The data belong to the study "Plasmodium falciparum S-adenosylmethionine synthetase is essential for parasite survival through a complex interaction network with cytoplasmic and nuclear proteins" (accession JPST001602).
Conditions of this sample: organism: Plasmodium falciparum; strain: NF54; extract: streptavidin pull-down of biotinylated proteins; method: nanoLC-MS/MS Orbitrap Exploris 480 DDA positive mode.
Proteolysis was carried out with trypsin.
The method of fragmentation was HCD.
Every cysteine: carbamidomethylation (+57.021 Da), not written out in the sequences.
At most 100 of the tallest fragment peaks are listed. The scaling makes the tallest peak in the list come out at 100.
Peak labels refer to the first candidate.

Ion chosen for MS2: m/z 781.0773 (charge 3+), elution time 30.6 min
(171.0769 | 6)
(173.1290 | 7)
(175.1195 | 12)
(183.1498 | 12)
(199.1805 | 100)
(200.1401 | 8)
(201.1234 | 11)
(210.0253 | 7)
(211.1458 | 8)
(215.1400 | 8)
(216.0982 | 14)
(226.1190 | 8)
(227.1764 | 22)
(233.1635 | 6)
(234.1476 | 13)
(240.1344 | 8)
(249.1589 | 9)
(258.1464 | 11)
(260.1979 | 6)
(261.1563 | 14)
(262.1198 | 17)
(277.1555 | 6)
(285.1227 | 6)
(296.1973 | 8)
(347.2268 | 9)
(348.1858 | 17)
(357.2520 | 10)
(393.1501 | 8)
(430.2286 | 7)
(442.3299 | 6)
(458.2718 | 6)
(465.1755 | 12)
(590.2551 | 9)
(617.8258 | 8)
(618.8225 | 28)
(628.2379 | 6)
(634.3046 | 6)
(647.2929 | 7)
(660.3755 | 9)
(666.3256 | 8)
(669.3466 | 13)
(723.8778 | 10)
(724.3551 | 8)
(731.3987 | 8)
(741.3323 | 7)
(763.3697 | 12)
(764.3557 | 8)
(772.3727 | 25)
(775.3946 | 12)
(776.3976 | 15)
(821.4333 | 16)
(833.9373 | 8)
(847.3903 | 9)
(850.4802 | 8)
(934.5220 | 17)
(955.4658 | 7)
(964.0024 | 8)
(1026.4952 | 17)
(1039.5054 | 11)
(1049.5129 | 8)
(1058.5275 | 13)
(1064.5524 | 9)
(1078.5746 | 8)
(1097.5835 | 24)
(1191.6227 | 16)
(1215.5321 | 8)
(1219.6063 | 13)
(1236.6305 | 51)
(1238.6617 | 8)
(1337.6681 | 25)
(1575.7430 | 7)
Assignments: 199.1805 -> a2+, 1236.6305 -> y11+, 618.8225 -> y11++, 1337.6681 -> y12+, 227.1764 -> b2+, 262.1198 -> internal NF, 348.1858 -> y3+, 1026.4952 -> y9+, 776.3976 -> y14++, 216.0982 -> internal TN, 261.1563 -> y2+, 1219.6063 -> y11-NH3+, 669.3466 -> y12++, 775.3946 -> y7+, 183.1498 -> internal PI-CO, 258.1464 -> y5-NH3++, 201.1234 -> internal IS, 660.3755 -> y6+, 211.1458 -> internal PI, 1049.5129 -> y19-NH3++, 296.1973 -> b3-H2O+, 215.1400 -> internal TL, 964.0024 -> y17++, 955.4658 -> y17-NH3++, 173.1290 -> internal IS-CO, 430.2286 -> internal NTLT
Best hit: LISTNFNTLTPINHDQALSNK (99%)
Mods: none; Elemental formula: C102H165N29O34; Precursor error: +1.2 ppm; Bonds covered: 10 of 20; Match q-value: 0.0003; Neutral mass: 2340.210 Da; Residues whose order the peaks leave open: S3-T4, N5-N7, T8-L9, P11-I12, N13-H14, Q16-L18, N20-K21